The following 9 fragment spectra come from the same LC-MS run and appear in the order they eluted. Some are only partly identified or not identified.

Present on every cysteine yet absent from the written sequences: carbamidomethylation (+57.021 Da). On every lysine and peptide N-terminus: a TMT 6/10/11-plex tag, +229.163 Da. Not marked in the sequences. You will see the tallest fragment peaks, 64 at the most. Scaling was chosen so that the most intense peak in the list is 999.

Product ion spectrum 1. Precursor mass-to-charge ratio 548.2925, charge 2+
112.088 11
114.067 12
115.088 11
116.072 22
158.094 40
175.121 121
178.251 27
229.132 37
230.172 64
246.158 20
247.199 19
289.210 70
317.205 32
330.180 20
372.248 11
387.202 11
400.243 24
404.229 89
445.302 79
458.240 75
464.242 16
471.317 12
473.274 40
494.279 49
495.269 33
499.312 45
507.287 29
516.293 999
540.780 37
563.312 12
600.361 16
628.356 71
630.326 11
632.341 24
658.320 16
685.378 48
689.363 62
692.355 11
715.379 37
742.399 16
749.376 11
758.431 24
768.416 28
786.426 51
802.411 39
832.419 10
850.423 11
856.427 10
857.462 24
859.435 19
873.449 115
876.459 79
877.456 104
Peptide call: SM[Oxidation]VEGTAR
How sure: 99%
Chemical formula: C41[13C]4H79N12[15N]O16S | Monoisotopic mass: 1094.5593 Da | Precursor error: +10.2 ppm | Peptide ends: one end was not made by the enzyme | Order taken from the database: none
What each peak is: 175.121 [y1+], 246.158 [y2+], 404.229 [y4+], 632.341 [y6+], 317.205 [b1+], 464.242 [b2+], 563.312 [b3+], 692.355 [b4+], 749.376 [b5+], 850.423 [b6+], 158.094 [y1-NH3+], 229.132 [y2-NH3+], 330.180 [y3-NH3+], 387.202 [y4-NH3+], 715.379 [y7-CH4SO+], 400.243 [b2-CH4SO+], 499.312 [b3-CH4SO+], 628.356 [b4-CH4SO+], 685.378 [b5-CH4SO+], 786.426 [b6-CH4SO+], 832.419 [b6-H2O+], 857.462 [b7-CH4SO+], 289.210 [a1+], 516.293 [precursor-CH4SO++], 112.088 [imm. R-NH3], 230.172 [tag ion]

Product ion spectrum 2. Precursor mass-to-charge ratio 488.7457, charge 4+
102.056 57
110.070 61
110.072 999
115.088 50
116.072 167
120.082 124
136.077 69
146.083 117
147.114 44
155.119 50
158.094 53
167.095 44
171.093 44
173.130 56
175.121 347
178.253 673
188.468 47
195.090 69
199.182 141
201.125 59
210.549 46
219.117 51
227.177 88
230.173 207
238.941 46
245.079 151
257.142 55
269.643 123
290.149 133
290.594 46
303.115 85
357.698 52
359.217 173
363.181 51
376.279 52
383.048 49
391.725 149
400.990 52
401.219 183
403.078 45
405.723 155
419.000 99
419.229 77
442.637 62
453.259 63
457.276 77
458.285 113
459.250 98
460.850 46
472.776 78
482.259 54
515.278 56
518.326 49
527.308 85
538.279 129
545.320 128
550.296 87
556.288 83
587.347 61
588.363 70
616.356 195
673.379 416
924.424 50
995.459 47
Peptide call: EVSAGHFAACHH[Oxidation]LDR
How sure: 50%
What each peak is: 175.121 [y1+], 290.149 [y2+], 556.288 [y4+], 924.424 [y7+], 995.459 [y8+], 359.217 [b1+], 458.285 [b2+], 545.320 [b3+], 616.356 [b4+], 673.379 [b5+], 405.723 [b6++], 550.296 [b9++], 158.094 [y1-NH3+], 538.279 [y4-H2O+], 269.643 [y4-H2O++], 527.308 [b3-H2O+], 588.363 [a4+], 167.095 [internal GH-CO], 195.090 [internal GH], 219.117 [internal FA], 303.115 [internal AAC], 102.056 [imm. E], 110.072 [imm. H], 120.082 [imm. F], 230.173 [tag ion]

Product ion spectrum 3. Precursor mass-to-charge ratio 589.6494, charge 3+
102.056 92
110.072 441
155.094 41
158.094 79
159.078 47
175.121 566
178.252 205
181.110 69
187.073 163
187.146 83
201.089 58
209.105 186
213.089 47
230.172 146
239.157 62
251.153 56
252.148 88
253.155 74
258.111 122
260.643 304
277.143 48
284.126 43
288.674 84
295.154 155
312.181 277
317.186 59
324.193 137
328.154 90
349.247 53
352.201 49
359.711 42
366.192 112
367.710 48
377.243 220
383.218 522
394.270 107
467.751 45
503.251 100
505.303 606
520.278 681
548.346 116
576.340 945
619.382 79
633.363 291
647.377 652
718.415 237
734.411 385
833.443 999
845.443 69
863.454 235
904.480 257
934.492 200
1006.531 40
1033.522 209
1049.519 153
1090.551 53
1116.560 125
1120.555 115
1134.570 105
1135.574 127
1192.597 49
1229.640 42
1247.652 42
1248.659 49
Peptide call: FQAAADAETLHAHR
How sure: 99%
Chemical formula: C74[13C]4H120N23[15N]O23 | Monoisotopic mass: 1765.9063 Da | Precursor error: +11.4 ppm | Peptide ends: one end was not made by the enzyme | Order taken from the database: none
What each peak is: 175.121 [y1+], 312.181 [y2+], 383.218 [y3+], 520.278 [y4+], 260.643 [y4++], 633.363 [y5+], 317.186 [y5++], 734.411 [y6+], 367.710 [y6++], 863.454 [y7+], 934.492 [y8+], 467.751 [y8++], 1049.519 [y9+], 1120.555 [y10+], 377.243 [b1+], 505.303 [b2+], 576.340 [b3+], 647.377 [b4+], 718.415 [b5+], 833.443 [b6+], 904.480 [b7+], 1033.522 [b8+], 1134.570 [b9+], 1247.652 [b10+], 158.094 [y1-NH3+], 295.154 [y2-NH3+], 366.192 [y3-NH3+], 503.251 [y4-NH3+], 845.443 [y7-H2O+], 1116.560 [b9-H2O+], 1229.640 [b10-H2O+], 349.247 [a1+], 548.346 [a3+], 619.382 [a4+], 159.078 [internal AD-CO], 181.110 [internal HA-CO], 187.073 [internal AD], 201.089 [internal AE], 209.105 [internal HA], 251.153 [internal LH], 258.111 [internal AAD], 352.201 [internal TLH], 102.056 [imm. E], 110.072 [imm. H], 230.172 [tag ion], 1135.574 [b9+ isotope], 1248.659 [b10+ isotope]

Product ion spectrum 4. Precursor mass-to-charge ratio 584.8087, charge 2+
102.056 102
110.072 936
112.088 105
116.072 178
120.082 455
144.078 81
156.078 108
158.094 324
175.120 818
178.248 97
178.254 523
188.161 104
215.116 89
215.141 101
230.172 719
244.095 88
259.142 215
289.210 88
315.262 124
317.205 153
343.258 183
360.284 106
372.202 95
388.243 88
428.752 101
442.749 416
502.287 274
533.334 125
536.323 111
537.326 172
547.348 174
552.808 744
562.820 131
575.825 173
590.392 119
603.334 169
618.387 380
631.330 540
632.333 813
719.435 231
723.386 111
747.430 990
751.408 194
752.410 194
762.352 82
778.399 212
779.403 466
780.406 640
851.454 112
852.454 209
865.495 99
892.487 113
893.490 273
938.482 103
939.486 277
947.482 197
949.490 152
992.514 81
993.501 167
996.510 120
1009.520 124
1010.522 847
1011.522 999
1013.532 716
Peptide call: no reliable match

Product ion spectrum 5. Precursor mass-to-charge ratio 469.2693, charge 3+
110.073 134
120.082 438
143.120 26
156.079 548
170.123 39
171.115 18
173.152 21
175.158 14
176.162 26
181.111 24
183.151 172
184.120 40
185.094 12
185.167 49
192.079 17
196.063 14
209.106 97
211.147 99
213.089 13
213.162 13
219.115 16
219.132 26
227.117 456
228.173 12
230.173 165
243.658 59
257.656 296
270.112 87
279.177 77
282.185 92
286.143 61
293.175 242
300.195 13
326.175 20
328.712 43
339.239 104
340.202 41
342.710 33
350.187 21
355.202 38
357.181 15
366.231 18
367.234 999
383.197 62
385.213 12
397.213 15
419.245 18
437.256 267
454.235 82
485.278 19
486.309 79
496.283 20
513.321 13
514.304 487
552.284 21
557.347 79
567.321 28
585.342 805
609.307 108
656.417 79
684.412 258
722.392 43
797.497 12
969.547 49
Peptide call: HFAVIGDPIAH
How sure: 99%
Chemical formula: C63[13C]4H101N16[15N]O16 | Monoisotopic mass: 1404.7717 Da | Precursor error: +10.2 ppm | Peptide ends: one end was not made by the enzyme | Order taken from the database: none
What each peak is: 156.079 [y1+], 227.117 [y2+], 340.202 [y3+], 437.256 [y4+], 219.132 [y4++], 552.284 [y5+], 609.307 [y6+], 722.392 [y7+], 367.234 [b1+], 184.120 [b1++], 514.304 [b2+], 257.656 [b2++], 585.342 [b3+], 293.175 [b3++], 684.412 [b4+], 342.710 [b4++], 797.497 [b5+], 969.547 [b7+], 485.278 [b7++], 209.106 [y2-H2O+], 419.245 [y4-H2O+], 339.239 [a1+], 486.309 [a2+], 557.347 [a3+], 656.417 [a4+], 143.120 [internal AV-CO], 171.115 [internal AV], 183.151 [internal PI-CO], 185.094 [internal DP-CO], 185.167 [internal VI-CO], 211.147 [internal PI], 213.089 [internal DP], 213.162 [internal VI], 219.115 [internal FA], 270.112 [internal GDP], 282.185 [internal PIA], 286.143 [internal IGD], 326.175 [internal DPI], 383.197 [internal IGDP], 385.213 [internal VIGD], 397.213 [internal DPIA], 110.073 [imm. H], 120.082 [imm. F], 230.173 [tag ion]

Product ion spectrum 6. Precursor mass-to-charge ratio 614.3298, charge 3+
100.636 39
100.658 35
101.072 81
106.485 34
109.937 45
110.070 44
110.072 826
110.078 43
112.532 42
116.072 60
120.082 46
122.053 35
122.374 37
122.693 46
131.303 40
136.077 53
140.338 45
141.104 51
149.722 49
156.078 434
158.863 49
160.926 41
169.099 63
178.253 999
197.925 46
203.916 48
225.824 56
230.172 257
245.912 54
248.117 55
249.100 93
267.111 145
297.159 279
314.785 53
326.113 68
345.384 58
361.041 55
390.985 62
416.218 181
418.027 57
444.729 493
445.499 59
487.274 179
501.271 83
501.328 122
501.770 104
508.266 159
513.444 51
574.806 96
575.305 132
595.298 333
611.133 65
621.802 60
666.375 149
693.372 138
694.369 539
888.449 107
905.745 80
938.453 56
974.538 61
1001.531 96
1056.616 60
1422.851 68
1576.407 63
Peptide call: YDSVHGIFPAQIQH
How sure: 99%
Chemical formula: C82[13C]4H126N21[15N]O23 | Monoisotopic mass: 1839.9471 Da | Precursor error: +11.1 ppm | Peptide ends: one end was not made by the enzyme | Order taken from the database: Y1-D2, P9-Q13
What each peak is: 156.078 [y1+], 693.372 [y6+], 508.266 [b2+], 595.298 [b3+], 694.369 [b4+], 416.218 [b5++], 888.449 [b6+], 444.729 [b6++], 1001.531 [b7+], 501.271 [b7++], 574.806 [b8++], 267.111 [y2-NH3+], 666.375 [a4+], 141.104 [internal PA-CO], 169.099 [internal PA], 297.159 [internal PAQ], 101.072 [imm. Q], 110.072 [imm. H], 120.082 [imm. F], 136.077 [imm. Y], 230.172 [tag ion], 501.770 [b7++ isotope], 575.305 [b8++ isotope]

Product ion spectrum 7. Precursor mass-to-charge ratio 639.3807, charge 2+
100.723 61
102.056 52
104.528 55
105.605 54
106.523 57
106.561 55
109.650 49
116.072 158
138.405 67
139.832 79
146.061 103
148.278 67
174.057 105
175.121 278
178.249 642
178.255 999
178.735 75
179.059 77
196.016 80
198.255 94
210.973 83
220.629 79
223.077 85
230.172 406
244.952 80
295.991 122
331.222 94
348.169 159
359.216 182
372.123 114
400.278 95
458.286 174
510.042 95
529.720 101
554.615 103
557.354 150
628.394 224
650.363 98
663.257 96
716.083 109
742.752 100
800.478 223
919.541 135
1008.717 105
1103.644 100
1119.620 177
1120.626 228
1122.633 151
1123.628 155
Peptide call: EVVATAIW[Trp->Kynurenin]R
How sure: 90%
Chemical formula: C55[13C]4H97N14[15N]O16 | Monoisotopic mass: 1276.7342 Da | Precursor error: +9.9 ppm | Order taken from the database: T5-A6, I7-W8
What each peak is: 175.121 [y1+], 650.363 [y5+], 919.541 [y8+], 359.216 [b1+], 458.286 [b2+], 557.354 [b3+], 628.394 [b4+], 800.478 [b6+], 1103.644 [b8+], 348.169 [y2-NH3+], 331.222 [a1+], 102.056 [imm. E], 230.172 [tag ion]

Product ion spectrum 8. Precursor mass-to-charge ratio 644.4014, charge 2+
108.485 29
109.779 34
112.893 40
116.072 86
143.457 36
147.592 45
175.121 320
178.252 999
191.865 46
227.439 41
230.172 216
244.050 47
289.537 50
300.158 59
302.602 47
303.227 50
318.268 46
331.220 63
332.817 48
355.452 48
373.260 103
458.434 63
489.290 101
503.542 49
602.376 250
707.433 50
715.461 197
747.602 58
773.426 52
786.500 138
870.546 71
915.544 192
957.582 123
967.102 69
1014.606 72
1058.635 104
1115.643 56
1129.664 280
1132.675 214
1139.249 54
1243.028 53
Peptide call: TSAIIAEVVR
How sure: 99%
Chemical formula: C54[13C]4H103N14[15N]O17 | Monoisotopic mass: 1286.7761 Da | Precursor error: +9.4 ppm | Peptide ends: one end was not made by the enzyme | Order taken from the database: none
What each peak is: 175.121 [y1+], 373.260 [y3+], 870.546 [y8+], 957.582 [y9+], 331.220 [b1+], 489.290 [b3+], 602.376 [b4+], 715.461 [b5+], 786.500 [b6+], 915.544 [b7+], 1014.606 [b8+], 303.227 [a1+], 300.158 [internal AEV], 230.172 [tag ion]

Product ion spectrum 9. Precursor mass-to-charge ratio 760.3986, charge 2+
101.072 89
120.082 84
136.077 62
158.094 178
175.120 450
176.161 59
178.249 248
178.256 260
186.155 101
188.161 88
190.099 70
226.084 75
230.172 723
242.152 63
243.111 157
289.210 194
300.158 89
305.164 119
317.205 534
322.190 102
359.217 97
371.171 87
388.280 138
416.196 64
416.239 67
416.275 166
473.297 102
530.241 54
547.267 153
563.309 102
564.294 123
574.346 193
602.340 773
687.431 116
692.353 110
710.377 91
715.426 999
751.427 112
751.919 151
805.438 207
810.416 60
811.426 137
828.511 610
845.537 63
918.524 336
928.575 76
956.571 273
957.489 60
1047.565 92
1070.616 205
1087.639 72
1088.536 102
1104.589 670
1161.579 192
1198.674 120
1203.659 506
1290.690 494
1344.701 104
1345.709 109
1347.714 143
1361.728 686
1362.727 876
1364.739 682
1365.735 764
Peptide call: EGFFTYGGLSGR
How sure: 90%
Chemical formula: C67[13C]4H103N16[15N]O20 | Monoisotopic mass: 1518.7670 Da | Precursor error: +10.3 ppm | Peptide ends: one end was not made by the enzyme | Order taken from the database: Y6-G8, L9-G11
What each peak is: 175.120 [y1+], 810.416 [y8+], 957.489 [y9+], 1161.579 [y11+], 359.217 [b1+], 416.239 [b2+], 563.309 [b3+], 710.377 [b4+], 811.426 [b5+], 1088.536 [b8+], 158.094 [y1-NH3+], 120.082 [imm. F], 136.077 [imm. Y], 230.172 [tag ion]

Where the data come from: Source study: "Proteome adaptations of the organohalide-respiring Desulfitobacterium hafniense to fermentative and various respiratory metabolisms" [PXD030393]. The sample was obtained from Desulfitobacterium hafniense DCB-2. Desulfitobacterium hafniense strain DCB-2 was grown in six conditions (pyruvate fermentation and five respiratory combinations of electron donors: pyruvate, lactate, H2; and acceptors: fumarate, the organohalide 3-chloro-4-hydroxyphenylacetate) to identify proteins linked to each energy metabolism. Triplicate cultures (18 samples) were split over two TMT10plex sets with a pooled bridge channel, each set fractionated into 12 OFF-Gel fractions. Sample conditions: strain: DCB-2; material: cells; extract: OFF-Gel peptide fraction; fraction: 08. Enzyme used for proteolysis: trypsin. Instrument: Orbitrap Fusion Lumos (fragmentation by HCD).